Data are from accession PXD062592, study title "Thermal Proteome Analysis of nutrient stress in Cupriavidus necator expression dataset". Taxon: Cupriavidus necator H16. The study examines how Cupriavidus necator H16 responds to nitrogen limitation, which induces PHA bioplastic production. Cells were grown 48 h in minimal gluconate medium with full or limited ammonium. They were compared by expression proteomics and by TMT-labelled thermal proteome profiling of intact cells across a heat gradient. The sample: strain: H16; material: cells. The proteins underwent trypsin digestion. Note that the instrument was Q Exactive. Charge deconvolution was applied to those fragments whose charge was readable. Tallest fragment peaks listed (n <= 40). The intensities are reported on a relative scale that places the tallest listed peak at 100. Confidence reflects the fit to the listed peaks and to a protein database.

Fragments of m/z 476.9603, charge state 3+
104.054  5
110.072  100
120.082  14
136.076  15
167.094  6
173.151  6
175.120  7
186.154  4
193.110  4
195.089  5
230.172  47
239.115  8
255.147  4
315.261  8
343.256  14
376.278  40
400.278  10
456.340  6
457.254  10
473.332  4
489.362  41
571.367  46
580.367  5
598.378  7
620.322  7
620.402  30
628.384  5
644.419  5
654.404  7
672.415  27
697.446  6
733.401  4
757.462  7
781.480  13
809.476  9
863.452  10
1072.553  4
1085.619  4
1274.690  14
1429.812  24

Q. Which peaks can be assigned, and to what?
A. imm(M) at 104.054 | imm(H) at 110.072 | cleaved tag at 230.172 | internal TH at 239.115 | a1 at 315.261 | b1 at 343.256 | y1 at 376.278 | b2 at 456.340 | y2 at 489.362 | b3 at 571.367 | y3 at 620.402 | a4 at 644.419 | b4-H2O at 654.404 | b4 at 672.415 | y4 at 757.462 | a5 at 781.480 | b5 at 809.476

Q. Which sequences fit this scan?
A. (+229.16)-ILDTHMLK(+229.16)
Certainty: secure, 99%
Could also be: none in contention

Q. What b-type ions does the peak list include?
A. b1, b2, b3, b4 and b5.

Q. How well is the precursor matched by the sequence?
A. The expected m/z is 476.9598, making the error +1.0 ppm.

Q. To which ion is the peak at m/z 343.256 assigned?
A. m/z 343.256: b1, the first residue (I), charge 1+.

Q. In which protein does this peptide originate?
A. Beta sliding clamp (dnaN, Q0KFR7), residues 289 to 296.